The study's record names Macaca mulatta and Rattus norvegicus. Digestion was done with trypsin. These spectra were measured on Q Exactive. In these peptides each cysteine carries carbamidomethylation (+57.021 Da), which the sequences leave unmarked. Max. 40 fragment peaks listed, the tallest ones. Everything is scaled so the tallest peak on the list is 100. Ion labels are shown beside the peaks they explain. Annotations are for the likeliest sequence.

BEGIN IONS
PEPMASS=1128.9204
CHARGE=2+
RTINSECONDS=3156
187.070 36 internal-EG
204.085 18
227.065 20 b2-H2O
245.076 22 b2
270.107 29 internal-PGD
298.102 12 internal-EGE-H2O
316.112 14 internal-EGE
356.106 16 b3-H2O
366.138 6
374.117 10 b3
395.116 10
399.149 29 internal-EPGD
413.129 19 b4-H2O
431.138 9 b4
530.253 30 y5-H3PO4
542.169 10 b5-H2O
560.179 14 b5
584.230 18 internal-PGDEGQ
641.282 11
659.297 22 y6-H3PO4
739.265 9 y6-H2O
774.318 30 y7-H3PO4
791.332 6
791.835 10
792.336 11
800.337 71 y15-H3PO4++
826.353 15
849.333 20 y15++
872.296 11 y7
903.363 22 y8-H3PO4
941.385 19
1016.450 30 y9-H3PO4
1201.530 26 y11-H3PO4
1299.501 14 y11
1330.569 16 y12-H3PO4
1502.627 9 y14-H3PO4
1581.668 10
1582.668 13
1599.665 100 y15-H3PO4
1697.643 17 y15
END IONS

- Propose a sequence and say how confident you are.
  1. EDEGEPGDEGQLEDEGS[Phospho]QEK [near certain, 99%]

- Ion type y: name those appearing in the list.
  y7, y11 and y15.

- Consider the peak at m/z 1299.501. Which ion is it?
  m/z 1299.501: y11, the last 11 residues (GQLEDEGSQEK), charge 1+.